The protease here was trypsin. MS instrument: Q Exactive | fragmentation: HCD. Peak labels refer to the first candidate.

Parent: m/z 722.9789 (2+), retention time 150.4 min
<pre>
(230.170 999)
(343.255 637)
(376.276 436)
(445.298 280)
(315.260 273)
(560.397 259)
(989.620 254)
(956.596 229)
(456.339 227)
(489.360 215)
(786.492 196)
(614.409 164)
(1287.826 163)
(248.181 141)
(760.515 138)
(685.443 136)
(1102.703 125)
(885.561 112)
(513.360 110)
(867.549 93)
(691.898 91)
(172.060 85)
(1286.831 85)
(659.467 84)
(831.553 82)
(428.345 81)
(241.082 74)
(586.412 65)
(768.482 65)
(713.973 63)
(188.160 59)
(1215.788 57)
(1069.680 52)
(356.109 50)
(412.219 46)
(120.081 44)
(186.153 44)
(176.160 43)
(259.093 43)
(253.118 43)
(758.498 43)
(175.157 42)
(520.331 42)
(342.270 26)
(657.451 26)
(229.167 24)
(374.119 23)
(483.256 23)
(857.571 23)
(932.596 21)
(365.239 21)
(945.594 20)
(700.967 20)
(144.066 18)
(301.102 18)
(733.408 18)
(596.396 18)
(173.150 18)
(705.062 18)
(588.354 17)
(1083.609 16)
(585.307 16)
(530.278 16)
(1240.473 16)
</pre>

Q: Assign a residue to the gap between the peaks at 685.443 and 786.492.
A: The residue mass of threonine (T) is 101.048, which matches the gap of 101.049.

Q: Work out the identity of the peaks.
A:
m/z 230.170: intact tag
m/z 315.260: a1
m/z 343.255: b1
m/z 376.276: y1
m/z 428.345: a2
m/z 456.339: b2
m/z 489.360: y2
m/z 513.360: b3
m/z 560.397: y3
m/z 586.412: a4
m/z 596.396: b4-H2O
m/z 614.409: b4
m/z 657.451: a5
m/z 659.467: y4
m/z 685.443: b5
m/z 713.973: parent-H2O^2+
m/z 758.498: a6
m/z 760.515: y5
m/z 768.482: b6-H2O
m/z 786.492: b6
m/z 831.553: y6
m/z 857.571: a7
m/z 867.549: b7-H2O
m/z 885.561: b7
m/z 932.596: y7
m/z 956.596: b8
m/z 989.620: y8
m/z 1069.680: b9
m/z 1102.703: y9

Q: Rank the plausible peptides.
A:
1. (+229.16)-LIGTATVALK(+229.16) (almost certain, 99%)

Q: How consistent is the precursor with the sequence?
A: The deviation from the calculated m/z of 722.9788 is +0.1 ppm.